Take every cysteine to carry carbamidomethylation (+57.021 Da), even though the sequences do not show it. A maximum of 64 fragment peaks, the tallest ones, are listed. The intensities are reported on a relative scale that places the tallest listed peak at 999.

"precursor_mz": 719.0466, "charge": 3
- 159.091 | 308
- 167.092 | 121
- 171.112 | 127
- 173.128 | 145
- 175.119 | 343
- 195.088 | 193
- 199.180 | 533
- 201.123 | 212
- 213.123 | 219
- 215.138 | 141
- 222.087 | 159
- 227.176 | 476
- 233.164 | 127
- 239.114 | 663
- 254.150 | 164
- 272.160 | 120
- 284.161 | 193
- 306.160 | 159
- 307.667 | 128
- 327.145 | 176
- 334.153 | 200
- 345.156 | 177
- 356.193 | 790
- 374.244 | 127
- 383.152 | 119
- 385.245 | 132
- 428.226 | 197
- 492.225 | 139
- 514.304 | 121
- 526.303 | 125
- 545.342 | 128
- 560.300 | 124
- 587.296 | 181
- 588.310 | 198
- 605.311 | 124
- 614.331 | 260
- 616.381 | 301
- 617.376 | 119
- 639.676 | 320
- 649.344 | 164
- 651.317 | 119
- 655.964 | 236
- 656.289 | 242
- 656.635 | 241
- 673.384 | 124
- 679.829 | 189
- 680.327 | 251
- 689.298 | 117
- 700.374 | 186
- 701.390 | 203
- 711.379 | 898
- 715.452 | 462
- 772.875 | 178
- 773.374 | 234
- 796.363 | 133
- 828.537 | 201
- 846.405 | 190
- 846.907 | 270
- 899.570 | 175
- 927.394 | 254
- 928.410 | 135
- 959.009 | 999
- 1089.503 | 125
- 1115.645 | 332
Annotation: none
Ranked matches: unknown
Measured neutral mass: 2154.118 Da

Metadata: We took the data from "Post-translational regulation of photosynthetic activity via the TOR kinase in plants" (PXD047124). Derived from Nicotiana benthamiana. The proteins were cleaved with trypsin. The measurements used Q Exactive as the mass spectrometer and HCD for fragmentation.